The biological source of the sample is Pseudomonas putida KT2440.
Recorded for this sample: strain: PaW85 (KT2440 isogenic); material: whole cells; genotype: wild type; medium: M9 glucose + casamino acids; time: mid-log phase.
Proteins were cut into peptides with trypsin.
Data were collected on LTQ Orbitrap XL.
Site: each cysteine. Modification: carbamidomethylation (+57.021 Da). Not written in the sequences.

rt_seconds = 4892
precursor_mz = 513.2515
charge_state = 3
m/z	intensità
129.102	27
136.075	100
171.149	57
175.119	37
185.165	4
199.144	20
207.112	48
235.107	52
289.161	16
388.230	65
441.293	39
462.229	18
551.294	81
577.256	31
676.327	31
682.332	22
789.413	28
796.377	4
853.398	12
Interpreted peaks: 136.08 (Y immonium); 551.29 (y4); 388.23 (y3); 171.15 (a2); 175.12 (y1); 682.33 (y5); 199.14 (b2); 289.16 (y2); 853.40 (y7); 796.38 (y6)
Putative IDs:
1. VVETANAGNMYVNR: 99%
Mods: none
Calculated monoisotopic mass: 1536.7355 Da
Mass error: -1.8 ppm
Bonds covered: 8 of 13
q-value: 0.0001
Organism: Pseudomonas putida